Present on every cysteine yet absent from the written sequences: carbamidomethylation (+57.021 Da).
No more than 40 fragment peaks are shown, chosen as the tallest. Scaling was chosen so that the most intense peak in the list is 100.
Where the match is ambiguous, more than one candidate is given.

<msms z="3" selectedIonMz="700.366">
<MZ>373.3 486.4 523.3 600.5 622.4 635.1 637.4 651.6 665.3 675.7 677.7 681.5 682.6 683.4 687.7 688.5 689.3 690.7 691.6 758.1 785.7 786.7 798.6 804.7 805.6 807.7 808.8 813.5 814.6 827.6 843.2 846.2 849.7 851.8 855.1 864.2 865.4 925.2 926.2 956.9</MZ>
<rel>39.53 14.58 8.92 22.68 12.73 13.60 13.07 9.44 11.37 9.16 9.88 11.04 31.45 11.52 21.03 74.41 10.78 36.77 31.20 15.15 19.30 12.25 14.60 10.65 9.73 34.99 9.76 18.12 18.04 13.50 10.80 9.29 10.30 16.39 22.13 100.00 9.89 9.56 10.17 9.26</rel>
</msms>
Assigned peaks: 373.3 [y3]; 486.4 [y4]; 635.1 [b12-H2O^2]; 758.1 [b14^2]; 798.6 [b15-H2O^2]; 807.7 [b15^2]; 813.5 [y7]; 827.6 [b7]; 855.1 [b16-H2O^2]; 864.2 [b16^2]; 925.2 [y17^2]
Potential peptides:
1. IHCVAFVVDGSTIDVIPEK | high, 90%
Chemical formula: C94H151N23O29S
Theoretical neutral mass: 2098.0769 Da
Explained intensity: 38%
Bond coverage: 6 of 18
Neutral mass: 2098.076 Da
Residues the ladder does not order: I1-H2, C3-V7, V8-T12, I13-D14, P17-K19

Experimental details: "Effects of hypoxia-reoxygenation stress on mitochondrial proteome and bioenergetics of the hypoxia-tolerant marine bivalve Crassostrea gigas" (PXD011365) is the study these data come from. Organism: Magallana gigas. Sample details: material: gill mitochondria; extract: phosphoprotein-enriched mitochondrial proteins. Protease: trypsin. Expect fragment mass errors of up to 0.5 m/z.